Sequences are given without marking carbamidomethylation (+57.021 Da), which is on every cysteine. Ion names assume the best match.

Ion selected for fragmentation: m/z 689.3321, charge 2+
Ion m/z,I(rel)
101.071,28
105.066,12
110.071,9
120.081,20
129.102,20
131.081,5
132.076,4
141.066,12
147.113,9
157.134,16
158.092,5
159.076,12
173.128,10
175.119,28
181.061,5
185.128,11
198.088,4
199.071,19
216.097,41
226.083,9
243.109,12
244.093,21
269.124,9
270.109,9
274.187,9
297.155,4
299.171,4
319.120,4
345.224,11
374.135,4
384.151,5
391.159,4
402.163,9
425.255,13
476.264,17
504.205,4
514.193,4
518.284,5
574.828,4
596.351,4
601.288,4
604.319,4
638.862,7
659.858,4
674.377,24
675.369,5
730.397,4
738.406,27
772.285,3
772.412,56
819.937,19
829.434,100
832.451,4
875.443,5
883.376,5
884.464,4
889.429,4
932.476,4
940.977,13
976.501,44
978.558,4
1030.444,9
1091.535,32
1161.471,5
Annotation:
y1 +R: 175.119
y2 +V: 274.187
y3 +A: 345.224
y4 +M: 476.264
y5 +Q: 604.319
y7 +PA: 772.412
y8 +G: 829.434
y9 +F: 976.501
y10 +D: 1091.535
b2 +GT: 159.076
b4 +QD: 402.163
y1-NH3: 158.092
y11-H2O(2+): 601.288
b2-H2O: 141.066
b3-H2O: 269.124
b3-NH3: 270.109
b4-H2O: 384.151
a2: 131.081
int(QD-CO): 216.097
int(QD): 244.093
int(PAQ): 297.155
int(QDF): 391.159
immonium Q: 101.071
immonium F: 120.081
Candidate peptides: {"GTQDFGPAQMAVR": 0.99}
Formula: C58H92N18O19S
Matched intensity: 59%
Backbone bonds with an ion: 10 of 12
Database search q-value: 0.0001
Protein: Histidine--tRNA ligase, cytoplasmic (TGGT1_280600, S7W2N3)
Residues: 746-758
Protein's organism: Toxoplasma gondii

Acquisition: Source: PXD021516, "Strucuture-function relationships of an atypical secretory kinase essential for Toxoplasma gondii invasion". This one is from Toxoplasma gondii GT1. Proteins were subjected to digestion with trypsin. Instrument used: Q Exactive Plus.